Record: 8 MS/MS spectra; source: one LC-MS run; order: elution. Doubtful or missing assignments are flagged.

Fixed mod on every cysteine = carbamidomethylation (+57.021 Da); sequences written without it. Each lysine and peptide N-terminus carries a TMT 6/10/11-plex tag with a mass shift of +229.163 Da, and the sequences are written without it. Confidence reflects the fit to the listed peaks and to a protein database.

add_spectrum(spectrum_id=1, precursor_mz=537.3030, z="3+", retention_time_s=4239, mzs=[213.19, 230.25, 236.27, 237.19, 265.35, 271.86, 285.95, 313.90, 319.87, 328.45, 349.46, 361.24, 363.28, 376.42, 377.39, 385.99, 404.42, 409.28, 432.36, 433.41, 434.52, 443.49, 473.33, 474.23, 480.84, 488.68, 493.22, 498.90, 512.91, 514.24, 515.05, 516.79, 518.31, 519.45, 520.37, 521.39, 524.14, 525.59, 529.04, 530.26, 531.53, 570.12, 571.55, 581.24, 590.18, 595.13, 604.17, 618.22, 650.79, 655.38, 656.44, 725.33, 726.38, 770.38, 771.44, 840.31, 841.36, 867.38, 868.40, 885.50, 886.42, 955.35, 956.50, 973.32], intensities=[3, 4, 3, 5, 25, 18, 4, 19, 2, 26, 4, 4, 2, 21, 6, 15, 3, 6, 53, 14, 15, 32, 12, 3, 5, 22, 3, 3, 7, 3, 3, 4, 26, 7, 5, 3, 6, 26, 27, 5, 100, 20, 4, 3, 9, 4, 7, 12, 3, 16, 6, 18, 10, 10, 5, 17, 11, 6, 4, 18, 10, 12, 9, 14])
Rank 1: MAPPVDDLS(-h2o)PK [fairly high, 90%]
Fragment matches:
- 265.35: b3²⁺
- 271.86: y3²⁺
- 328.45: y4²⁺
- 361.24: b1
- 363.28: b5²⁺
- 376.42: y1
- 377.39: y1 13C
- 385.99: y5²⁺
- 432.36: b2
- 433.41: b2 13C
- 443.49: y6²⁺
- 473.33: y2
- 474.23: y2 13C
- 531.53: precursor-H2O³⁺
- 590.18: y9²⁺
- 618.22: b10²⁺
- 655.38: y4
- 656.44: y4 13C
- 725.33: b5
- 726.38: b5 13C
- 770.38: y5
- 771.44: y5 13C
- 840.31: b6
- 841.36: b6 13C
- 885.50: y6
- 886.42: y6 13C
- 955.35: b7
- 956.50: b7 13C

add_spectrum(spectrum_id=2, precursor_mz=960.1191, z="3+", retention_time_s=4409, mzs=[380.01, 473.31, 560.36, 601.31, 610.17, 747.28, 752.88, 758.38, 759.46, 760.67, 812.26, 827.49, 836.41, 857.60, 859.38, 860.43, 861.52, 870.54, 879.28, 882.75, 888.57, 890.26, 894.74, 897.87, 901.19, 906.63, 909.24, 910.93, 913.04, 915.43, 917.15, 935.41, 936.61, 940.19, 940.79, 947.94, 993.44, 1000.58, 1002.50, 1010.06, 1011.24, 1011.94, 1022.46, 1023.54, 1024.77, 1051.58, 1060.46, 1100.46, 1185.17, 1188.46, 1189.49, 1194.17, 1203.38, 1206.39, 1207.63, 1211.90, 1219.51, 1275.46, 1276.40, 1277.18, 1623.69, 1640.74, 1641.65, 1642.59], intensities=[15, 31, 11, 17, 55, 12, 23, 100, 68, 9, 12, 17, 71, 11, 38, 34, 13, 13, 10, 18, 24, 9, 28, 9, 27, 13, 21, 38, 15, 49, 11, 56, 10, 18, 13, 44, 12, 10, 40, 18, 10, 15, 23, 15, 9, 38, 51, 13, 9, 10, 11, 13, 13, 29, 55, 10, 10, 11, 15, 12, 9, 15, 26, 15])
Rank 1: YS(ph)PTSPTYS(ph)PTSPVYTPTSPK with an M+2 precursor [very low, 25%]; YSPTS(ph)PTYS(ph)PTSPVYTPTSPK with an M+2 precursor [very low, 20%]; YS(ph)PTSPTYSPTS(ph)PVYTPTSPK with an M+2 precursor [very low, 10%]; YSPTS(ph)PTYSPTS(ph)PVYTPTSPK with an M+2 precursor [very low, 10%]
Localization is not certain.
Fragment matches, taking the likeliest candidate:
- 473.31: y2
- 560.36: y3
- 747.28: b5-H3PO4
- 752.88: y12²⁺
- 758.38: y5
- 836.41: y13²⁺
- 859.38: y6
- 879.28: b14-H3PO4²⁺
- 1000.58: b15-H2O²⁺
- 1022.46: y7
- 1023.54: y7 13C
- 1188.46: b8-H2O
- 1206.39: b8
- 1275.46: b9-H3PO4

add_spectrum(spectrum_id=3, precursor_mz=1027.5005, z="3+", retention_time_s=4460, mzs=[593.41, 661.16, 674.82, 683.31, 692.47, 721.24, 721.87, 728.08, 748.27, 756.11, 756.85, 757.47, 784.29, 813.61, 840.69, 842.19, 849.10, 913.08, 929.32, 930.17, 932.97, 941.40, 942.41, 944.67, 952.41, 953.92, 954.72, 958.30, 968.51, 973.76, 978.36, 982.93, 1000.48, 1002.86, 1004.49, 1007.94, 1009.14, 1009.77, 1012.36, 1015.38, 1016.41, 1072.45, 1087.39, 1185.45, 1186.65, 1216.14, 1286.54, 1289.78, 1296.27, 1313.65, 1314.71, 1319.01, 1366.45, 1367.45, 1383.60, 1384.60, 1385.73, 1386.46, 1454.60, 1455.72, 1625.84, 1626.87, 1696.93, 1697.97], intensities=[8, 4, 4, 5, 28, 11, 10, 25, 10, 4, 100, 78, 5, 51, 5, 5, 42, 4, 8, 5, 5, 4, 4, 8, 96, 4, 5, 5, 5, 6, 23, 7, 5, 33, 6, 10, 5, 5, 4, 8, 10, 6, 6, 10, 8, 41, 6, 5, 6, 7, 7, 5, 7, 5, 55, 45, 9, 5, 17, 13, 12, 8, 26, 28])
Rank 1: ISEEQQQLQQALAPAQASSNSST(ph)PTR with an M+1 precursor [low, 45%]; ISEEQQQLQQALAPAQASSNSS(ph)TPTR with an M+1 precursor [very low, 20%]; ISEEQQQLQQALAPAQASSNS(ph)STPTR with an M+1 precursor [very low, 15%]; ISEEQQQLQQALAPAQASSNSSTPT(ph)R with an M+1 precursor [very low, 10%]
Localization is not certain.
Fragment matches, taking the likeliest candidate:
- 683.31: y13-H2O²⁺
- 692.47: y13²⁺
- 728.08: y14²⁺
- 756.85: b11²⁺
- 784.29: y15²⁺
- 813.61: b12²⁺
- 842.19: y7
- 849.10: b13²⁺
- 929.32: y8
- 930.17: y8 13C
- 932.97: b15²⁺
- 944.67: b6
- 1004.49: y19²⁺
- 1016.41: y9
- 1072.45: b7
- 1087.39: y10
- 1286.54: y12
- 1313.65: b9
- 1314.71: b9 13C
- 1383.60: y13
- 1384.60: y13 13C
- 1454.60: y14
- 1455.72: y14 13C
- 1625.84: b12
- 1626.87: b12 13C
- 1696.93: b13
- 1697.97: b13 13C

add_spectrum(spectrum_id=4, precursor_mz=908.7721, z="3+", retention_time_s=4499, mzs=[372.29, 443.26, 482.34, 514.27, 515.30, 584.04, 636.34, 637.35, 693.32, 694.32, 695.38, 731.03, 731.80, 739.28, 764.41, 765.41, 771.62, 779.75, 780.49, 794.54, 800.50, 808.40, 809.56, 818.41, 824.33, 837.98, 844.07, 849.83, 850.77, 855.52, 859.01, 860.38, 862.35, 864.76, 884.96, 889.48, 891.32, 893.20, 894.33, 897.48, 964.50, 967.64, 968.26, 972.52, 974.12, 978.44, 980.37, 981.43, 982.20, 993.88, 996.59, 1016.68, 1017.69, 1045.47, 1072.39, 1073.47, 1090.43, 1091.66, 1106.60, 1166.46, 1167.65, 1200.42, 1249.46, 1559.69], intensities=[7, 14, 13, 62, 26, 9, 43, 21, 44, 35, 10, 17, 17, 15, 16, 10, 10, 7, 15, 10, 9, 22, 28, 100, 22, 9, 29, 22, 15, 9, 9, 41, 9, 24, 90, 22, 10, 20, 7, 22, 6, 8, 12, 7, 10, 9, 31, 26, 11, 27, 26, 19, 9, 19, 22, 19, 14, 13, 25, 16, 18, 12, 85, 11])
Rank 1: AAAAPGAS(ph)PSPGGDAAWSEAGPGPRPL [low, 55%]; AAAAPGASPS(ph)PGGDAAWSEAGPGPRPL [low, 45%]
Localization is not certain.
Fragment matches, taking the likeliest candidate:
- 372.29: b2
- 443.26: b3
- 482.34: y4
- 514.27: b4
- 515.30: b4 13C
- 636.34: y6
- 637.35: y6 13C
- 693.32: y7
- 731.03: b16-H3PO4²⁺
- 739.28: b7
- 764.41: y8
- 765.41: y8 13C
- 779.75: b16²⁺
- 808.40: b8-H3PO4
- 824.33: b17-H3PO4²⁺
- 967.64: b20-H3PO4²⁺
- 980.37: y10
- 993.88: y20²⁺
- 1016.68: b20²⁺
- 1072.39: b10-H2O
- 1073.47: b10-H2O 13C
- 1090.43: b10
- 1166.46: y11

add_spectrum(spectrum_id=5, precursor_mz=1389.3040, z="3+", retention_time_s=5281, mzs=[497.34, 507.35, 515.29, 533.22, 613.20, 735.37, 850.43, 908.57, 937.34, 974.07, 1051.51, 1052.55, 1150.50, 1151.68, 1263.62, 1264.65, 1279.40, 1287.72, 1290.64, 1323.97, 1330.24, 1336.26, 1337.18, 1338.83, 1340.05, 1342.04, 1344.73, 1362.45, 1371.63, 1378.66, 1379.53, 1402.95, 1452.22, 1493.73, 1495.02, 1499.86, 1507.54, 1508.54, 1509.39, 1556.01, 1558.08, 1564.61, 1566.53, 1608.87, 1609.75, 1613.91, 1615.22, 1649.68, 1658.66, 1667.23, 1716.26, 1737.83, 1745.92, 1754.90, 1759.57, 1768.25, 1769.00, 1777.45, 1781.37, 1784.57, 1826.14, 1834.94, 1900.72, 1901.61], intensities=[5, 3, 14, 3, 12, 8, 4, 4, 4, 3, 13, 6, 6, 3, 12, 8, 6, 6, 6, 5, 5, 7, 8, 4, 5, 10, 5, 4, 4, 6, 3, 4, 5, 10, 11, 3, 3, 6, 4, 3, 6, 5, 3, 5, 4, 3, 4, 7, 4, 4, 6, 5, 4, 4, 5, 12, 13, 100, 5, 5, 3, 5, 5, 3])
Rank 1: T(ph)SDPSAAVN(deam)HVSSTTSLGENYEDDDLVNSDEVMK [medium, 70%]; T(ph)SDPSAAVNHVSSTTSLGEN(deam)YEDDDLVNSDEVMK [very low, 15%]
Fragment matches, taking the likeliest candidate:
- 507.35: y2
- 515.29: b3-H3PO4
- 613.20: b3
- 735.37: y4
- 850.43: y5
- 937.34: y6
- 1051.51: y7
- 1052.55: y7 13C
- 1150.50: y8
- 1151.68: y8 13C
- 1263.62: y9
- 1264.65: y9 13C
- 1290.64: b10
- 1337.18: b23²⁺
- 1371.63: b11-H2O
- 1402.95: b25-H3PO4²⁺
- 1452.22: b25²⁺
- 1493.73: y11
- 1508.54: b26²⁺
- 1558.08: b27²⁺
- 1564.61: y26²⁺
- 1608.87: y12
- 1615.22: b28²⁺
- 1658.66: b29²⁺
- 1667.23: b30-H3PO4²⁺
- 1716.26: b30²⁺
- 1737.83: y13
- 1754.90: b16-H3PO4
- 1768.25: y31-H2O²⁺
- 1769.00: y31-NH3²⁺
- 1777.45: y31²⁺
- 1781.37: b32-H3PO4²⁺
- 1834.94: y32²⁺
- 1900.72: y14
- 1901.61: y14 13C

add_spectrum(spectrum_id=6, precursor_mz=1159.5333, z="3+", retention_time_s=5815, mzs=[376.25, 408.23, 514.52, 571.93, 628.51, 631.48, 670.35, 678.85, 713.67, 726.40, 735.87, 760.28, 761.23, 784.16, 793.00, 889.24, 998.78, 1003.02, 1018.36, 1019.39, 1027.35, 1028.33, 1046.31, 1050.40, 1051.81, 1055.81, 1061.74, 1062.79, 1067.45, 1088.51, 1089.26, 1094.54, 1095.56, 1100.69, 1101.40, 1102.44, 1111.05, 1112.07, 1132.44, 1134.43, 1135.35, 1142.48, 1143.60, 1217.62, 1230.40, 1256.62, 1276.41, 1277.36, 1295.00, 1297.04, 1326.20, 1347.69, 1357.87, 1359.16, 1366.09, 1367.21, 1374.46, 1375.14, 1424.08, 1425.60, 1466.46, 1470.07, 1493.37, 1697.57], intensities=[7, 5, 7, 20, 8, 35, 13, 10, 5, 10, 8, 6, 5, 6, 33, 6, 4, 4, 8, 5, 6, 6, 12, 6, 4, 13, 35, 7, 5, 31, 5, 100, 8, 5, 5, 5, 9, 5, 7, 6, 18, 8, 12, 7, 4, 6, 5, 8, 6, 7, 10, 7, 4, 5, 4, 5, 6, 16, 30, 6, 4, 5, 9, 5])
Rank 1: KVEVIDLTIDS(ph)S(ph)S(ph)DEEEEEPSAK [medium, 70%]; KVEVIDLT(ph)IDS(ph)S(ph)SDEEEEEPSAK [very low, 10%]; KVEVIDLT(ph)IDSS(ph)S(ph)DEEEEEPSAK [very low, 5%]; KVEVIDLT(ph)IDS(ph)SS(ph)DEEEEEPSAK [very low, 5%]
Localization is not certain.
Fragment matches, taking the likeliest candidate:
- 376.25: y1
- 408.23: b3²⁺
- 571.93: b6²⁺
- 628.51: b7²⁺
- 631.48: y4
- 678.85: b8²⁺
- 726.40: b9-H2O²⁺
- 760.28: y5
- 793.00: b10²⁺
- 889.24: y6
- 1018.36: y7
- 1019.39: y7 13C
- 1102.44: y16-H2O²⁺
- 1111.05: y16²⁺
- 1142.48: b6
- 1276.41: y9
- 1359.16: b18²⁺
- 1424.08: b19²⁺
- 1466.46: b21-H3PO4²⁺

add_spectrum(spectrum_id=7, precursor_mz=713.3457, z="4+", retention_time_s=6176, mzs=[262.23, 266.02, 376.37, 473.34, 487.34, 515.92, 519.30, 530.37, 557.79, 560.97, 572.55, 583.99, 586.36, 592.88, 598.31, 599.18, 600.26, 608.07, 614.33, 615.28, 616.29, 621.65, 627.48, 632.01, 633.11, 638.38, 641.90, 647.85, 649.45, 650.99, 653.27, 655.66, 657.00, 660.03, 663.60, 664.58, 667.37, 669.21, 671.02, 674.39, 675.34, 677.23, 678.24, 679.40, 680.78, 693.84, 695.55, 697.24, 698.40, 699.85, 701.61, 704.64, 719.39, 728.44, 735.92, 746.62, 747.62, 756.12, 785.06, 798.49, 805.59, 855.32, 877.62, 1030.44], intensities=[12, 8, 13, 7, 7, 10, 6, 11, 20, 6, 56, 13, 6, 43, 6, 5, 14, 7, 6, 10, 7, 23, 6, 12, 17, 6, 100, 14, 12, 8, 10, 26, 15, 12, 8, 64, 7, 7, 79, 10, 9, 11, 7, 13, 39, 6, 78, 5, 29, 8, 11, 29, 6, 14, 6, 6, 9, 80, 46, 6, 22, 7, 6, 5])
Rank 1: VGSPLDYS(ph)LVDLPSTN(deam)GQS(ph)PGK [medium, 80%]
Fragment matches:
- 376.37: y1
- 473.34: b3
- 530.37: y3
- 592.88: y10-H3PO4²⁺
- 641.90: y10²⁺
- 649.45: y11-H3PO4²⁺
- 671.02: b10²⁺
- 679.40: b11-H3PO4²⁺ or y4-H2O
- 697.24: y4
- 698.40: y11²⁺
- 719.39: b11-H2O²⁺
- 728.44: b11²⁺
- 735.92: b12-H3PO4²⁺
- 756.12: y12²⁺
- 785.06: b12²⁺
- 798.49: b6
- 805.59: y13²⁺
- 1030.44: b8-H3PO4

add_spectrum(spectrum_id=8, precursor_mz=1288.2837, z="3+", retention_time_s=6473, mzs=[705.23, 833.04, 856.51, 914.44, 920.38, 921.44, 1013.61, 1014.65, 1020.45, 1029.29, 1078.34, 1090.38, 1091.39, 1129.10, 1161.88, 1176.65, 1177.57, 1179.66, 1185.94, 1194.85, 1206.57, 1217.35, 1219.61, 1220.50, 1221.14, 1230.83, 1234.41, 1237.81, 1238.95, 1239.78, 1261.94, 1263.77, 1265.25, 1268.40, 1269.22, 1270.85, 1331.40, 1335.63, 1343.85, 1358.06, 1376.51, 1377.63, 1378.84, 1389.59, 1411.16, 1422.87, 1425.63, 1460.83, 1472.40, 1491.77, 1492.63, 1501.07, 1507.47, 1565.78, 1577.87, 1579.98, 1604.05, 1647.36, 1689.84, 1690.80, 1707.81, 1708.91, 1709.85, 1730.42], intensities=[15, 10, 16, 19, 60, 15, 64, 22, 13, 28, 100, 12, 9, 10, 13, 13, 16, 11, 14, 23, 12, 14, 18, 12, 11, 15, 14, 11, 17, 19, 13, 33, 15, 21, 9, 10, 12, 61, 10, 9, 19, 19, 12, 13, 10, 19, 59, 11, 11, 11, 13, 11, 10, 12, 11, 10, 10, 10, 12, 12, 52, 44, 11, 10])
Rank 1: NVLSSLAVYAEDSEPES(ph)DGEAGIEAVGSAAEEK with an M+1 precursor [fairly high, 85%]
Fragment matches:
- 705.23: y4
- 914.44: b7
- 920.38: y7
- 921.44: y7 13C
- 1013.61: b8
- 1014.65: b8 13C
- 1029.29: y18²⁺ or y19-H3PO4²⁺
- 1078.34: y19²⁺
- 1090.38: y9
- 1091.39: y9 13C
- 1176.65: b9
- 1185.94: y21²⁺
- 1219.61: y10
- 1220.50: y10 13C
- 1343.85: y24²⁺
- 1376.51: b11 or y25-H3PO4²⁺
- 1389.59: y12
- 1422.87: b26-H3PO4²⁺
- 1460.83: y13
- 1491.77: b12
- 1565.78: b30-H3PO4²⁺
- 1689.84: b14-H2O
- 1690.80: b14-H2O 13C
- 1707.81: b14
- 1708.91: b14 13C

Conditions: Species of origin: Homo sapiens. Experimental condition: strain: HEK293T; material: cells; extract: phosphopeptide enrichment (Fe-NTA); fraction: 5. The proteins were cleaved with trypsin. Tandem mass spectra were obtained on Orbitrap Fusion Lumos by means of CID fragmentation. Fragment m/z values are accurate only to about 0.5.